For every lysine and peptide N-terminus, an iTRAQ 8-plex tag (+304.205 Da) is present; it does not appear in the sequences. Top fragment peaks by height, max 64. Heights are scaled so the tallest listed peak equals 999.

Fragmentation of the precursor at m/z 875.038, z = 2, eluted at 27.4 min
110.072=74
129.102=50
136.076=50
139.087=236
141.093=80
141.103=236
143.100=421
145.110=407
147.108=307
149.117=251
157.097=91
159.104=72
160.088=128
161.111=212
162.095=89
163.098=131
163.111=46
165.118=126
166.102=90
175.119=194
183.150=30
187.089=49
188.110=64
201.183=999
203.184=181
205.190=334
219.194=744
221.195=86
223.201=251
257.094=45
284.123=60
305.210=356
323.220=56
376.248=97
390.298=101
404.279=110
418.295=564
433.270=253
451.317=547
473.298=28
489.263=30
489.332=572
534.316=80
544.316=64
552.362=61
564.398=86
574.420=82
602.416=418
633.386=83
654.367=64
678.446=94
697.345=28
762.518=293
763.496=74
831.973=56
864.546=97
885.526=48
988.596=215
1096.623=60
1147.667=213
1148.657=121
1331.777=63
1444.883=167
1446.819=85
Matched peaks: {"y1 +K": 451.317, "y2 +I": 564.398, "y3 +N": 678.446, "y5 +SV": 864.546, "y8 +PAD": 1147.667, "y10 +AL": 1331.777, "b1 +L": 418.295, "b2 +A": 489.332, "b3 +L": 602.416, "b6 +PAD": 885.526, "a1": 390.298, "a3": 574.420, "PAD internal": 284.123, "intact tag": 305.210}
Plausible peptides:
- LALPADSVNIK (confidence 99%)
Elemental formula: C65[13C]14H137N19[15N]2O22; Theoretical neutral mass: 1748.0657 Da; Intensity explained: 29%; Cleavages seen: 7 of 10; Neutral mass: 1748.061 Da; Residues whose order the peaks leave open: P4-D6, S7-V8

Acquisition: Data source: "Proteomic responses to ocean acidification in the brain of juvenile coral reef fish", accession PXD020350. Source organism: Acanthochromis polyacanthus. Conditions of this sample: material: whole brain; time: juvenile, 5 weeks old; extract: protein, tryptic peptides, SCX fractionated; mixed channels: control and elevated CO2 (short-term, long-term, inter-generational) for sensitive and tolerant parental phenotypes. The sample was digested using trypsin. The experiment used Q Exactive HF as its mass spectrometer.